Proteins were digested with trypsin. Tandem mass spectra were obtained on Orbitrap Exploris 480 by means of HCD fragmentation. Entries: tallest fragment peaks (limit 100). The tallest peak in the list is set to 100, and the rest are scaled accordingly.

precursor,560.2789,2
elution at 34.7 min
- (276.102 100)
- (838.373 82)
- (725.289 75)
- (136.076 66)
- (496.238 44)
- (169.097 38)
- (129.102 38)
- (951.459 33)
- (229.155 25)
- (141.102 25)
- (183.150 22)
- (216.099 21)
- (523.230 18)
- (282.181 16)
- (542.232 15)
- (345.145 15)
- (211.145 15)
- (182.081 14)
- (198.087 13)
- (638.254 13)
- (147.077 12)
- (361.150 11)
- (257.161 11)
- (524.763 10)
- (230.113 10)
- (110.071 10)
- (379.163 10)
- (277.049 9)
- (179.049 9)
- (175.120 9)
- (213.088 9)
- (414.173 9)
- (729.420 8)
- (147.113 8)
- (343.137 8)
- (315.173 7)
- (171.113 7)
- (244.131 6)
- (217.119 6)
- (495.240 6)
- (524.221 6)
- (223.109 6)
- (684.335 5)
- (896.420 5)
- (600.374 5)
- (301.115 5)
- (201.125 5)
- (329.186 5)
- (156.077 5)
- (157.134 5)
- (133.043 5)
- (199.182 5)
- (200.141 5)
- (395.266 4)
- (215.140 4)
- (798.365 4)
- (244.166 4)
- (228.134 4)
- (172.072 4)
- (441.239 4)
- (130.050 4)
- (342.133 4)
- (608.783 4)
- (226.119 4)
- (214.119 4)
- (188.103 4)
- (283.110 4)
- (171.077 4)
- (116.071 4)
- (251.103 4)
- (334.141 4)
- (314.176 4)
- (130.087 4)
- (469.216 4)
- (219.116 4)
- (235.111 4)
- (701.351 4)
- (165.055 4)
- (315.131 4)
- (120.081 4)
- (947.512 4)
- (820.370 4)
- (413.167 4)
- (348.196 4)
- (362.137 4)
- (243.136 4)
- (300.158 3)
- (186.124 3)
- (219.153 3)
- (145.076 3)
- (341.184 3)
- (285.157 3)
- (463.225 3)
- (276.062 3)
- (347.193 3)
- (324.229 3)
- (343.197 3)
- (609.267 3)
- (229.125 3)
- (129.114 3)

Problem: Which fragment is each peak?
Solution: 175.120 -> y1 +R | 523.230 -> y4 +STC[Carbamidomethyl] | 638.254 -> y5 +D | 725.289 -> y6 +S | 838.373 -> y7 +L | 951.459 -> y8 +I | 524.763 -> y9(2+) +P | 169.097 -> b2 +AP | 282.181 -> b3 +I | 395.266 -> b4 +L | 820.370 -> y7-H2O | 141.102 -> a2 | 324.229 -> int(PIL) | 129.114 -> immonium R | 133.043 -> immonium C(cam)

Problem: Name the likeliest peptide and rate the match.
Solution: APILSDSTC[Carbamidomethyl]R, almost certain, 99%